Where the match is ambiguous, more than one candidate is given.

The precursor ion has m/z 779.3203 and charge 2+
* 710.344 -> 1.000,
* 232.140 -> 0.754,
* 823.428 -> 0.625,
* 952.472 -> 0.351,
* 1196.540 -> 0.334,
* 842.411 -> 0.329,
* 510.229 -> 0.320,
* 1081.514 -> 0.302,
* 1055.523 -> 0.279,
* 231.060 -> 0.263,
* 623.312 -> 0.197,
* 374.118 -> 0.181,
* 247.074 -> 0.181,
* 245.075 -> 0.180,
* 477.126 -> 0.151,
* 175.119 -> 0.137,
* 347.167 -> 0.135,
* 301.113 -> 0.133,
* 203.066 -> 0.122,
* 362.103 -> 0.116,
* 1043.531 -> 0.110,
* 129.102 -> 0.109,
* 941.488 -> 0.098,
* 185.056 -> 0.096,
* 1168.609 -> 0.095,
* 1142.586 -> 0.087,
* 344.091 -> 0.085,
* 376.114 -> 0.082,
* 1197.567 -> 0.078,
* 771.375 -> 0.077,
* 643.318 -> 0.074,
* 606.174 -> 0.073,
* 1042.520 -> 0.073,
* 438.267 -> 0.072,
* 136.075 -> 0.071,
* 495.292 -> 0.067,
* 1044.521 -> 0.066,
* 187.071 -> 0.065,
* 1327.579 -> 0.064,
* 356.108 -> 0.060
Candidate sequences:
1) DDMDEEISIYDGR (prob. 0.99)
PTMs: none; Error: -2.6 ppm; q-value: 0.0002; Protein match: Calmegin (CLGN, O14967); Position in protein: 82-94; Protein's organism: Homo sapiens; Stretches of unproven order: none
Fragment annotation:
175.12 → y(1)
232.14 → y(2)
347.17 → y(3)
510.23 → y(4)
623.31 → y(5)
710.34 → y(6)
823.43 → y(7)
952.47 → y(8)
1081.51 → y(9)
1196.54 → y(10)
1327.58 → y(11)
231.06 → b(2)
362.10 → b(3)
477.13 → b(4)
606.17 → b(5)
344.09 → b(3)-H2O
203.07 → a(2)
245.08 → internal DE
247.07 → internal DM
356.11 → internal DEE-H2O
374.12 → internal DEE
376.11 → internal MDE
136.08 → imm Y
Probably co-isolated: VSTTLNVAQAYYAR (2+, m/z 778.91): y(5) 643.32, y(6) 771.38, y(7) 842.41, y(8) 941.49, y(9) 1055.52, y(10) 1168.61

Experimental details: The sample comes from Homo sapiens. The sample was digested using trypsin. Fragmentation was carried out by HCD, with Q Exactive as the instrument.